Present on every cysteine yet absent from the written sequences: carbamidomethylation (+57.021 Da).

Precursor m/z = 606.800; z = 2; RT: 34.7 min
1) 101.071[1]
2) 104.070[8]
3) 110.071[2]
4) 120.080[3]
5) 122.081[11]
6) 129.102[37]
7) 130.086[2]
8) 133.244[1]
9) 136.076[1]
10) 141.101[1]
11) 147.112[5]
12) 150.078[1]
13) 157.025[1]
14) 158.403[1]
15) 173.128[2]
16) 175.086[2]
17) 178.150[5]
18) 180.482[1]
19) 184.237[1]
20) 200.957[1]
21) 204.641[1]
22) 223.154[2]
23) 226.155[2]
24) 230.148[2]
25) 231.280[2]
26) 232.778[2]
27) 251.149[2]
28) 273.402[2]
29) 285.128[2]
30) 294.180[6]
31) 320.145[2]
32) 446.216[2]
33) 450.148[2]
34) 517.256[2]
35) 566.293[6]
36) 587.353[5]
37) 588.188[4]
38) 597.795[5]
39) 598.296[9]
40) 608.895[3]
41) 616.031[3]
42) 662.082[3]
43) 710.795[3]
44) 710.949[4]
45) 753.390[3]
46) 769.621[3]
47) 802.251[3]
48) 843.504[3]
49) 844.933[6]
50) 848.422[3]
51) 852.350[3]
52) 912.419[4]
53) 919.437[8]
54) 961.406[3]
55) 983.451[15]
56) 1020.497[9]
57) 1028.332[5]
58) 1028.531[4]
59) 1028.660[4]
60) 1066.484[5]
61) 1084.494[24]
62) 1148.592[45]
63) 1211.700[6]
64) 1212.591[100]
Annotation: 147.112 y1, 294.180 y2, 912.419 y7, 983.451 y8, 1084.494 y9, 230.148 b2, 1066.484 b9, 129.102 y1-H2O, 130.086 y1-NH3, 1020.497 y9-CH4SO, 597.795 parent-H2O++, 598.296 parent-NH3++, 1212.591 parent, 120.080 F immonium
Leading candidate: KTAEDM[Oxidation]NLFK
Posterior probability: 99%
Protein: Acyl-CoA 6-desaturase (FADS2, O95864)
Protein positions: 118-127
Observed mass: 1211.585 Da
Order not fixed by the main ion series: E4-L8

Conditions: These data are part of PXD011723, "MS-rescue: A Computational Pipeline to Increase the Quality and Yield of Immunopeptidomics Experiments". Organism of origin: Homo sapiens. The peptides were analyzed without enzymatic digestion. MS/MS acquired on Orbitrap Fusion Lumos.